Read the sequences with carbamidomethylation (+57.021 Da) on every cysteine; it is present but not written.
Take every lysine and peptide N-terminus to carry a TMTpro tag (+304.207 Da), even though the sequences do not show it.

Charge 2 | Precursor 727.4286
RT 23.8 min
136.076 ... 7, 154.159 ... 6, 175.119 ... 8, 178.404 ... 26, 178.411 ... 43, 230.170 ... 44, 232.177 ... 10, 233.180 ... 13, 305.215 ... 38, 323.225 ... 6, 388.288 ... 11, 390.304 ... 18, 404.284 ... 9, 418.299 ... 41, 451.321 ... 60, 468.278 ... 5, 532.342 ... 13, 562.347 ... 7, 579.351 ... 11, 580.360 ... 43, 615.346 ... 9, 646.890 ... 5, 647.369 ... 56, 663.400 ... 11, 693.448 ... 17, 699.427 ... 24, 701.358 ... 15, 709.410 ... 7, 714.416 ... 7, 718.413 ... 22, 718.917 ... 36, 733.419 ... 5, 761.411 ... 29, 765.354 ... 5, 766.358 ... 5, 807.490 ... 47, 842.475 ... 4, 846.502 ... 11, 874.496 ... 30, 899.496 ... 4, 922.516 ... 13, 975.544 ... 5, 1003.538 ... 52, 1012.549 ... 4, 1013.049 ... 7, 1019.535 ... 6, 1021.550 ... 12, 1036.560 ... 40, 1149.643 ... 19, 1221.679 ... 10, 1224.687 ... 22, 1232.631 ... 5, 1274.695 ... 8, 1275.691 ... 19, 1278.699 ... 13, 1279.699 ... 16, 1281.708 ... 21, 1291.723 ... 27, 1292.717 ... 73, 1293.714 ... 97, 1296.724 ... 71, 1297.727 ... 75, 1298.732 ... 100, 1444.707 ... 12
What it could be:
  LNDNLEK (0.99)
Modified residues: only the fixed ones | Monoisotopic mass: 1452.8433 Da | Species: Homo sapiens | Measured neutral mass: 1452.843 Da | Specificity: one end was not made by the enzyme | Order not shown by the fragments: none
Explained peaks: [(451.321, "y1"), (647.369, "b3"), (1003.538, "b6"), (807.490, "y4"), (580.360, "y2"), (418.299, "b1"), (1036.560, "y6"), (305.215, "whole tag"), (718.917, "prec-NH3++"), (874.496, "b5"), (761.411, "b4"), (390.304, "a1"), (693.448, "y3"), (532.342, "b2"), (922.516, "y5"), (846.502, "a5"), (562.347, "y2-H2O"), (1019.535, "y6-NH3"), (975.544, "a6"), (733.419, "a4")]

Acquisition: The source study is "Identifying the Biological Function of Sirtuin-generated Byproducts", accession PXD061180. Sample origin: Homo sapiens. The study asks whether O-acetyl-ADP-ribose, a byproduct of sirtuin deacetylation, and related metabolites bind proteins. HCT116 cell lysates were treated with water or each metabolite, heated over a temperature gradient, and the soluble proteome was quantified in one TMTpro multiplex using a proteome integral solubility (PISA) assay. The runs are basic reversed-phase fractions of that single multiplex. Recorded for this sample: strain: HCT116; material: cell lysate; extract: soluble fraction after 48-58 °C heat gradient; multiplexed treatments: water control, O-acetyl-ADP-ribose, ADP-ribose, nicotinamide, NAD, AMP (1 mM each). Cleaved with trypsin. The mass spectrometer used was Orbitrap Fusion Lumos, with HCD as the fragmentation method.